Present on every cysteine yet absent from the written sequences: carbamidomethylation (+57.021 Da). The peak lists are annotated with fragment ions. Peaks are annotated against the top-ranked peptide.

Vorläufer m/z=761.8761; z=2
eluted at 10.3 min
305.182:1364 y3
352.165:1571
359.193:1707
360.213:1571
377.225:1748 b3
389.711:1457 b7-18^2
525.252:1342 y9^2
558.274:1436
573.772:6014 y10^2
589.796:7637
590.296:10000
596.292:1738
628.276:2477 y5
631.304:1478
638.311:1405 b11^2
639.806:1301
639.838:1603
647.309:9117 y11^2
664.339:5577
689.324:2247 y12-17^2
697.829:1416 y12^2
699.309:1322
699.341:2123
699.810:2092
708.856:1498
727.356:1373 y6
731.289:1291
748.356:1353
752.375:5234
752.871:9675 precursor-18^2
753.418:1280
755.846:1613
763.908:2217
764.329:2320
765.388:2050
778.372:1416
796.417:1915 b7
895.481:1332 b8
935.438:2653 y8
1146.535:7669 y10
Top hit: KTFPNHAVYCGTK (99%)
Modified residues: only the fixed ones
Chemical formula: C68H103N19O19S
Calculated monoisotopic mass: 1521.7398 Da
Precursor mass error: -1.4 ppm
Bond coverage: 9 of 12
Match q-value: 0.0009
Order taken from the database: H6-A7, Y9-C10, T12-K13

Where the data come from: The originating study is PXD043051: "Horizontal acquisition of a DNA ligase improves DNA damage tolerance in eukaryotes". The material is from Adineta vaga. The sample: material: whole animal soluble protein extract. The digest was prepared with trypsin. Spectrometer: timsTOF Pro.